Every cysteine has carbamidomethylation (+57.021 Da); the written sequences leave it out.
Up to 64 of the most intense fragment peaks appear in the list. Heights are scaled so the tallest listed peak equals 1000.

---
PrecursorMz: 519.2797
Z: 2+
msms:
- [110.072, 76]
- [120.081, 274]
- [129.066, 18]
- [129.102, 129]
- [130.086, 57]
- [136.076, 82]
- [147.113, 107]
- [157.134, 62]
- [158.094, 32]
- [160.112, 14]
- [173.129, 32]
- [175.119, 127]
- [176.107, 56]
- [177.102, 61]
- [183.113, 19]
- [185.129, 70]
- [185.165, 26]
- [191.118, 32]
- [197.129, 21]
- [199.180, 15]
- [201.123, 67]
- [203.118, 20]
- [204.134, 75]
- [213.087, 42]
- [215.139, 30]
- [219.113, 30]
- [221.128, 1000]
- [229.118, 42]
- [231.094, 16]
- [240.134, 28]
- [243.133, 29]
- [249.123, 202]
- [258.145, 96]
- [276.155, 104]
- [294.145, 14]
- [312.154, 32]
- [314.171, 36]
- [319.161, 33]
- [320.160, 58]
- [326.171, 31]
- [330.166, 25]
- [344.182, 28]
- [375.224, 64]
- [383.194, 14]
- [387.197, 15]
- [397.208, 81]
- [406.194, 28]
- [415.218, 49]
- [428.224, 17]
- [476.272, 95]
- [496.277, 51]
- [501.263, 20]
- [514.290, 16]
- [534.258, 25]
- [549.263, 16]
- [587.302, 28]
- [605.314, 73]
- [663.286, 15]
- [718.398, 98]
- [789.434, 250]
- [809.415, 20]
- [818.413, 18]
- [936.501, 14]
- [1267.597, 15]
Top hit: TFALETVEK
Assignment confidence: secure
Lower-ranked matches: none
Modified residues: none; Formula: C47H76N10O16; Error: +0.7 ppm; Share of listed intensity explained: 75%; Bond coverage: 8 of 8; Source protein: isoleucine--tRNA ligase (LOC118277590, A0A9R0DRQ3); Position in protein: 165-173; Protein's organism: Spodoptera frugiperda; Observed mass: 1036.545 Da; Order not fixed by the main ion series: none
Fragment assignments: 221.128 a2 | 120.081 immonium F | 789.434 y7 | 249.123 b2 | 129.102 y1-H2O | 147.113 y1 | 276.155 y2 | 718.398 y6 | 258.145 y2-H2O | 476.272 y4 | 605.314 y5 | 185.129 internal AL | 201.123 internal TV | 375.224 y3 | 157.134 internal AL-CO | 320.160 b3 | 130.086 y1-NH3 | 415.218 internal ALET | 229.118 internal VE | 314.171 internal ALE | 173.129 internal TV-CO | 191.118 internal FA-CO | 312.154 internal ETV-H2O | 326.171 internal LET-H2O | 219.113 internal FA | 215.139 internal LE-CO | 243.133 internal LE | 587.302 y5-H2O | 344.182 internal LET | 330.166 internal ETV | 183.113 internal TV-H2O | 936.501 y8

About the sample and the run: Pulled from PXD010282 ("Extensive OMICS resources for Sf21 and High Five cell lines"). Species listed for the study: Spodoptera frugiperda and Trichoplusia ni. Sample details: strain: Sf21; material: cells; extract: tryptic peptides, high pH reversed-phase prefractionated; method: MaxQuant Andromeda peak list, HCD FTMS. The proteins underwent trypsin digestion. Processing: isotope clusters collapsed and converted to charge 1; other peaks left as measured.